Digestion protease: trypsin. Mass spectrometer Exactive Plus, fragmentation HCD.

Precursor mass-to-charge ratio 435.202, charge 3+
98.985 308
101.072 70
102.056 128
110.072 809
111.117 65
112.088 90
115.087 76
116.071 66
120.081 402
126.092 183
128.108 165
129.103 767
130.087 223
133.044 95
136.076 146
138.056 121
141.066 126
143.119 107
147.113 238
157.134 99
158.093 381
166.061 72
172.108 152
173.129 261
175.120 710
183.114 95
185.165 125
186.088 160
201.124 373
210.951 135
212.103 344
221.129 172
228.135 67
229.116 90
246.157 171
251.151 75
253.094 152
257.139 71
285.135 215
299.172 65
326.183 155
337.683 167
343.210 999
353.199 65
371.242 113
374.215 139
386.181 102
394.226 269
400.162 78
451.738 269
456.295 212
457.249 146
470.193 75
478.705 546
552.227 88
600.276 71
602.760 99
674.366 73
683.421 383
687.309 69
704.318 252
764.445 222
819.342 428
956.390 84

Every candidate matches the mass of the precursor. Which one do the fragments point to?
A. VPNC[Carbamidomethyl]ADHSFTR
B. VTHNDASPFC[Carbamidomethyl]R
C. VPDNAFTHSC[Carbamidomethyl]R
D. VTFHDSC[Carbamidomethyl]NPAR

D. Series b and y, matched ions: 2 for A, 4 for B, 2 for C and 13 for D.

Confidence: 0.90
Peak annotations:
  110.072 H immonium
  112.088 R-NH3 immonium
  120.081 F immonium
  133.044 C(cam) immonium
  158.093 y1-NH3
  172.108 y3^2+
  173.129 a2
  175.120 y1
  183.114 b2-H2O
  201.124 b2
  212.103 internal NP
  246.157 y2
  253.094 internal HD
  257.139 internal FH-CO
  285.135 internal FH
  326.183 y3-NH3
  343.210 y3
  386.181 internal TFH
  400.162 internal FHD
  457.249 y4
  470.193 y8-NH3^2+
  478.705 y8^2+
  600.276 b5
  602.760 y10^2+
  687.309 b6
  704.318 y6
  819.342 y7
  956.390 y8